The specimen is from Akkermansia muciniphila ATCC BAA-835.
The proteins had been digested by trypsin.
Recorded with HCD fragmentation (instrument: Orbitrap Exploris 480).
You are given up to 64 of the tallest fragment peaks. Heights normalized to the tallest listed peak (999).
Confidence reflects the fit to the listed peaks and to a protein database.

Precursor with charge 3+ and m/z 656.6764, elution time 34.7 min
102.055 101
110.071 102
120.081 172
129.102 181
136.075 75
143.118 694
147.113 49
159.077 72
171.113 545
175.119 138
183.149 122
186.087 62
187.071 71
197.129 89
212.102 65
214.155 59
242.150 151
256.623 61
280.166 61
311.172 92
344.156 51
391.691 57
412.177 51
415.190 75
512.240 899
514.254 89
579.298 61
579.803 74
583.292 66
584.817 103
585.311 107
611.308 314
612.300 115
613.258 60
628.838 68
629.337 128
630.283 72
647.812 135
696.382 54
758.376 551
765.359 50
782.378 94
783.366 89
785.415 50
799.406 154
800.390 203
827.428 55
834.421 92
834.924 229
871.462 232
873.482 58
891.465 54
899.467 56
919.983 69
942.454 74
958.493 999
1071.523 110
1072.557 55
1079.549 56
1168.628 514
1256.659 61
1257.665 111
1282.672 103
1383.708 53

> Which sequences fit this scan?
AVASANATNPISIFVPCHR
Match confidence: secure, 99%

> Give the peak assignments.
mz,ion
110.07,imm H
120.08,imm F
143.12,a2
159.08,internal-AS
171.11,b2
175.12,y1
186.09,internal-AN
197.13,internal-VP
212.10,internal-NP
214.16,a3
242.15,b3
256.62,y4^2+
311.17,b4-18
344.16,internal-ASAN
415.19,y3
512.24,y4
584.82,y10^2+
611.31,y5
758.38,y6
782.38,b9-18
783.37,b9-17
800.39,b9
871.46,y7
958.49,y8
1079.55,b12-18
1168.63,y10
1282.67,y11
1383.71,y12

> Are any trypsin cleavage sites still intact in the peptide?
None were missed.